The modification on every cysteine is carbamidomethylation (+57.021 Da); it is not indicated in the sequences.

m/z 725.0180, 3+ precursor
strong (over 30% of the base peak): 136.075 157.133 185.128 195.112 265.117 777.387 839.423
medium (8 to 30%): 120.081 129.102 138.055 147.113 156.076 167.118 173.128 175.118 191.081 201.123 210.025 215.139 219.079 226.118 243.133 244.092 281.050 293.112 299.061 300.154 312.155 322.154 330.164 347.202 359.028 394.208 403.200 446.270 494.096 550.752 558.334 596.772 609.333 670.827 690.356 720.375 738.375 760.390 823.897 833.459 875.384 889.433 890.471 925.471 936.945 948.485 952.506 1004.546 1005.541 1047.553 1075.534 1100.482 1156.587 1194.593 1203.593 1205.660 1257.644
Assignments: 136.075 -> imm(Y), 265.117 -> a2, 1075.534 -> y10, 175.118 -> y1, 293.112 -> b2, 1203.593 -> y11, 670.827 -> y12 2+, 760.390 -> y7, 889.433 -> y8, 558.334 -> y5
Top hit: YENELALHQSVESDVNGLR (0.90)
Elemental formula: C92H145N27O34
Calculated monoisotopic mass: 2172.0447 Da
Precursor mass error: -5.8 ppm
Explained intensity: 21%
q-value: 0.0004
Stretches of unproven order: Y1-E2, N3-L7, S10-V11, S13-D14, V15-L18
Apparently also in the isolation window: IADPEHDHTGFLTEYVATR [z=3] - 185.128 -> b2, 300.154 -> b3, 347.202 -> y3, 446.270 -> y4, 609.333 -> y5, 738.375 -> y6, 839.423 -> y7, 952.506 -> y8, 1156.587 -> y10, 1257.644 -> y11

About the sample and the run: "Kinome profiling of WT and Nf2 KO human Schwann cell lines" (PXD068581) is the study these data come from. The sample comes from Homo sapiens. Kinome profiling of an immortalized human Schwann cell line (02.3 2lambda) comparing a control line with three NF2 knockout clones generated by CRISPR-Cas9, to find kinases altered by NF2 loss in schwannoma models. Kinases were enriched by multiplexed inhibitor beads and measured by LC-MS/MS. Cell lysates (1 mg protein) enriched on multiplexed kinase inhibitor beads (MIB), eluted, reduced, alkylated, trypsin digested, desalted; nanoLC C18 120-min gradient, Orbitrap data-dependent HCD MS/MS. The peptides come from proteins digested with trypsin. Precursors were fragmented using HCD; instrument: Q Exactive HF.